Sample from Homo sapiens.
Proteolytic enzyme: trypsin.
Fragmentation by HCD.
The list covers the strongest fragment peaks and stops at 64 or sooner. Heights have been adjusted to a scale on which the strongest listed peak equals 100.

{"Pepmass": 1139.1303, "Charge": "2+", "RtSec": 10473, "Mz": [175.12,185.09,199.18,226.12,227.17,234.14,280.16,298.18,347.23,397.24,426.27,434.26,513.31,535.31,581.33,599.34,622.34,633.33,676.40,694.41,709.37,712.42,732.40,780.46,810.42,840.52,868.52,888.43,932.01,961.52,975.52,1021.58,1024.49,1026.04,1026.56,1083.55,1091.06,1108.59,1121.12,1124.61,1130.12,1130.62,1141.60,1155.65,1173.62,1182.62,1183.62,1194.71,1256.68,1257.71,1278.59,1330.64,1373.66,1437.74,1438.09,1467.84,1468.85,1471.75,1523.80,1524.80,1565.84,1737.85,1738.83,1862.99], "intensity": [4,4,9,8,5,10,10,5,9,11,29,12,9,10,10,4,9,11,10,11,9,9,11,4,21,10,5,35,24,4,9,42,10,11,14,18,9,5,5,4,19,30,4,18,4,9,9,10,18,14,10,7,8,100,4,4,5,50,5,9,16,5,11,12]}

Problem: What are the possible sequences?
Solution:
  LLTSPSLKPSAVSSVTSSTSLSK - very high, 99%

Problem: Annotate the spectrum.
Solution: int SP = 185.09, a2 = 199.18, b2 = 227.17, y2 = 234.14, int PSL-H2O = 280.16, int PSL = 298.18, y3 = 347.23, b4-H2O = 397.24, int PSLK = 426.27, y4 = 434.26, y5 = 535.31, b6-H2O = 581.33, b6 = 599.34, y6 = 622.34, b7-H2O = 694.41, y7 = 709.37, b7 = 712.42, y8 = 810.42, b8 = 840.52, y19++ = 932.01, y20++ = 975.52, y21++ = 1026.04, y11 = 1083.55, parent-H2O++ = 1130.12, parent-NH3++ = 1130.62, y12 = 1182.62, y12 M+1 = 1183.62, b12 = 1194.71, y15 = 1437.74, b15 = 1467.84, b15 M+1 = 1468.85, y16 = 1565.84, y19 = 1862.99

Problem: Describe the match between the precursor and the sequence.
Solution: The calculated m/z is 1139.1310, so the error is -0.6 ppm.

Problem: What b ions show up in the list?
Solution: b2, b6, b7, b8, b12 and b15.

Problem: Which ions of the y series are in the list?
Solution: y2, y3, y4, y5, y6, y7, y8, y11, y12, y15, y16, y19, y20 and y21.

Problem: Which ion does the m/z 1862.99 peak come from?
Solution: That's y19 at m/z 1862.99, in other words the last 19 residues (PSLKPSAVSSVTSSTSLSK), charge 1+.